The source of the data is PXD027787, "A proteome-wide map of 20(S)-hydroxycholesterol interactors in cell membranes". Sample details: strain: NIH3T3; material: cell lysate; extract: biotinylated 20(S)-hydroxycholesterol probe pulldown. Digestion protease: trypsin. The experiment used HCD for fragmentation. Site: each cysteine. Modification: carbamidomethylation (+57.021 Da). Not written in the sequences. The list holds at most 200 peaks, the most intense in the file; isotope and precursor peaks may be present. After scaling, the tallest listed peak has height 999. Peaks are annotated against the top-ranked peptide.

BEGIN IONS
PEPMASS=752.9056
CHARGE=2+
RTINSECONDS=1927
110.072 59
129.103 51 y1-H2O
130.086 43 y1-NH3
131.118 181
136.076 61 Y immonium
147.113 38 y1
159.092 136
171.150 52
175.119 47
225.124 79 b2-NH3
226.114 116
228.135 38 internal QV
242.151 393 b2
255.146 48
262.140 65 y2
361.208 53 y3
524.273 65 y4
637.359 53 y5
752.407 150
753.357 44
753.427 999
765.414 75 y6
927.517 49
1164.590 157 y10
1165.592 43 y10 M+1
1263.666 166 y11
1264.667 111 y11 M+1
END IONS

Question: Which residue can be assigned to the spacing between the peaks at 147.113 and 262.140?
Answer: Between the peaks lies a gap of 115.027, matching aspartate (D), for which the residue mass is 115.027.

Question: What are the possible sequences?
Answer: LQVGDQVQLYVDK
How sure: very strong, 99%

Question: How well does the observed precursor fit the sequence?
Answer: Theory gives m/z 752.9039; the error is then +2.2 ppm.

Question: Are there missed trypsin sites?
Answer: No.

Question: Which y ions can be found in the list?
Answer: y1, y2, y3, y4, y5, y6, y10 and y11.

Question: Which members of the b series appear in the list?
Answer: b2.